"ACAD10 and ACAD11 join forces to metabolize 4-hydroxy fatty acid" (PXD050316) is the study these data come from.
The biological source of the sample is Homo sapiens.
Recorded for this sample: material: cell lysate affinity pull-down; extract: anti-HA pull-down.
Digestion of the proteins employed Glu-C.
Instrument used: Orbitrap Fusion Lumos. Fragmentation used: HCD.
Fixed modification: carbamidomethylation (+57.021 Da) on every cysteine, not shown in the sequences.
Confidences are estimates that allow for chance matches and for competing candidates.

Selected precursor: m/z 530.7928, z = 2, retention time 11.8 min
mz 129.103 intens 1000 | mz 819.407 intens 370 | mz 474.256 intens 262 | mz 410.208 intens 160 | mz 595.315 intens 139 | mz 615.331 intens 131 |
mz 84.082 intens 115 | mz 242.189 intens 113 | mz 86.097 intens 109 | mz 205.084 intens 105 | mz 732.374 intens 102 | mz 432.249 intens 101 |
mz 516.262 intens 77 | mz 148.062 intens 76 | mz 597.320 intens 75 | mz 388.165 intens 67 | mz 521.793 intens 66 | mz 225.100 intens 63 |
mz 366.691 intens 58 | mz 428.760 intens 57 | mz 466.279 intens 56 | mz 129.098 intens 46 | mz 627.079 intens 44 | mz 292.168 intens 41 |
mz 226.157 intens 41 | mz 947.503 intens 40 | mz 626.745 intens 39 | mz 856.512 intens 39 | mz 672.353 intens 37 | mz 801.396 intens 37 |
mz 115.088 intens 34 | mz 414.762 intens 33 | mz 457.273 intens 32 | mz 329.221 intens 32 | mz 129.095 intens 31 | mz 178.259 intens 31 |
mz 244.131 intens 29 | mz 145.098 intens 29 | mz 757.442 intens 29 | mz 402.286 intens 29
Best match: IKSHYKVGE [firm, 99%]
Modified residues: none; Monoisotopic mass: 1059.5713 Da; Precursor error: -0.2 ppm; Explained intensity: 59%; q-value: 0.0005; Precursor neutral mass: 1059.571 Da; Cleavage: one end was not made by the enzyme
What each peak is:
84.08	imm K-NH3
86.10	imm L/I
148.06	y1
205.08	y2
225.10	int. SH
242.19	b2
292.17	int. YK
329.22	b3
366.69	y6 2+
388.17	int. SHY
410.21	y7 2+
428.76	b7 2+
432.25	y4
457.27	b8 2+
466.28	b4
474.26	y8 2+
516.26	int. KSHY
521.79	precursor-H2O 2+
595.32	y5
732.37	y6
757.44	b6
801.40	y7-H2O
819.41	y7
856.51	b7
947.50	y8